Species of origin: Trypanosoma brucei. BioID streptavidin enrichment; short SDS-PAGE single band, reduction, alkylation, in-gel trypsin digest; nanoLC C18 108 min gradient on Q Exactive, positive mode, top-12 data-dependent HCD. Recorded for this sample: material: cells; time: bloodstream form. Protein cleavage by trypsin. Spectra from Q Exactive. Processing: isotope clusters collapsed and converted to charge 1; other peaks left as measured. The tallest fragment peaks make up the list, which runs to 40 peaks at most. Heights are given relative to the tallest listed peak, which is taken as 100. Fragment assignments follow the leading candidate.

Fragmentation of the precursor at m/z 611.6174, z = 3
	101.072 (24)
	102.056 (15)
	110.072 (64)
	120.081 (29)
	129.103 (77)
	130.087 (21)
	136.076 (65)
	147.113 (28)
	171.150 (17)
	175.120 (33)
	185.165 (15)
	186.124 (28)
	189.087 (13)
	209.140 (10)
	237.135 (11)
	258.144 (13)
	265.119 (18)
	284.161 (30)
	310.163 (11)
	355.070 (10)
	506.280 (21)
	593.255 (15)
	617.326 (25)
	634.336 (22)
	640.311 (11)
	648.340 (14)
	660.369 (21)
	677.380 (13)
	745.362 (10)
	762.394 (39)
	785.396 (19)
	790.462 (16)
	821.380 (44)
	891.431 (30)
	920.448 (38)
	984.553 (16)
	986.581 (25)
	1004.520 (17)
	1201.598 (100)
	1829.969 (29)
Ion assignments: 147.113 [y1] | 648.340 [y5] | 785.396 [y6] | 593.255 [b10++] | 129.103 [y1-H2O] | 130.087 [y1-NH3] | 258.144 [y2-NH3] | 101.072 [imm. Q] | 102.056 [imm. E] | 110.072 [imm. H] | 120.081 [imm. F] | 136.076 [imm. Y]
Ranked matches:
* GSEHQAYFQHMLEQK (possible)
Measured neutral mass: 1831.830 Da